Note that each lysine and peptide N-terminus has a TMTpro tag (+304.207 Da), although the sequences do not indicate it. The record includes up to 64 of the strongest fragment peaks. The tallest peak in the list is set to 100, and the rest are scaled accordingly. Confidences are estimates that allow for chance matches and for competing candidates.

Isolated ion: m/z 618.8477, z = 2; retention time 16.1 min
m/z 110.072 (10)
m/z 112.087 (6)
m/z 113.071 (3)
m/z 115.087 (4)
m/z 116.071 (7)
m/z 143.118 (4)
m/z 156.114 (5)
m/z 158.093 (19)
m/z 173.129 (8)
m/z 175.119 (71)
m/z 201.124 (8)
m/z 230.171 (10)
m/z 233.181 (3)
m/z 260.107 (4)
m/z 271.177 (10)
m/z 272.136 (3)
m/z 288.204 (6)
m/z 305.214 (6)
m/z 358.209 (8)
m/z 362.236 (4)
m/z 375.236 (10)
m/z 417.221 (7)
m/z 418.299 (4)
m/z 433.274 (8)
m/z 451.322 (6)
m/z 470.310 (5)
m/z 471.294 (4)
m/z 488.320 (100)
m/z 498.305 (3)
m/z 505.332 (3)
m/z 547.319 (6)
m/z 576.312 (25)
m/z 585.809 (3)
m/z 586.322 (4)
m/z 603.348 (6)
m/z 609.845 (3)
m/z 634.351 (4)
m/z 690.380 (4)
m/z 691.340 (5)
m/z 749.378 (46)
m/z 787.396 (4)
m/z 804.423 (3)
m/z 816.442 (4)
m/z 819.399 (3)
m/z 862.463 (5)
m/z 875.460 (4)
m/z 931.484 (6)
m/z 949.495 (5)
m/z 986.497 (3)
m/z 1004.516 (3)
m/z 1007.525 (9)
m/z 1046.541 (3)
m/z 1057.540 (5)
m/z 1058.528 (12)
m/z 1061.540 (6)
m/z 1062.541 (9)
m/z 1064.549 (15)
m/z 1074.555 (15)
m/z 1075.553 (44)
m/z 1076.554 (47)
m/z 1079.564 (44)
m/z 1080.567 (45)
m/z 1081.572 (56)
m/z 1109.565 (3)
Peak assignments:
112.087,imm. R-NH3
158.093,y1-NH3
173.129,internal IS-CO
175.119,y1
201.124,internal IS
271.177,y2-NH3
288.204,y2
305.214,intact tag
358.209,y3-NH3
362.236,b1
375.236,y3
433.274,b2
470.310,y4-H2O
471.294,y4-NH3
488.320,y4
547.319,b3
586.322,y5-NH3
603.348,y5
609.845,precursor-H2O 2+
634.351,b4
690.380,y6
749.378,b5
787.396,y7-NH3
804.423,y7
862.463,b6
875.460,y8
931.484,b7-H2O
949.495,b7
What it could be:
1) GANSDISLR | 99%
Monoisotopic mass: 1235.6795 Da; Error: +1.1 ppm; Explained intensity: 46%; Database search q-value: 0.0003; Organism: Mus musculus

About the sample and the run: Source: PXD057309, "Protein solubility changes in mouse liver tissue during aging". Species sampled: Mus musculus. Recorded for this sample: run type: fraction series; material: liver; fraction: 22. The proteins had been digested by trypsin. Tandem mass spectra were obtained on Orbitrap Exploris 480 by means of HCD fragmentation.